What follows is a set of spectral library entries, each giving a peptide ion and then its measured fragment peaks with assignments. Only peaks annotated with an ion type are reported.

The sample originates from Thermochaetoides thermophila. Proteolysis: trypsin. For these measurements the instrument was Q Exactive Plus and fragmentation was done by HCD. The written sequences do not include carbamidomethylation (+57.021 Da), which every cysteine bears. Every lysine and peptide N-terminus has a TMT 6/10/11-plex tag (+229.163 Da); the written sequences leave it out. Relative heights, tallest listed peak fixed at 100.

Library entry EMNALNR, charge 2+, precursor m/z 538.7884
112.09 | 15 [imm R-NH3]
158.09 | 17 [y1-NH3]
175.12 | 100 [y1]
230.17 | 55 [tag ion]
272.13 | 28 [y2-NH3]
331.22 | 19 [a1]
359.21 | 39 [b1]
490.25 | 12 [b2]
604.29 | 34 [b3]
647.34 | 13 [a4]
675.33 | 69 [b4]
718.36 | 20 [y6]
788.42 | 22 [b5]
ID confidence: 99%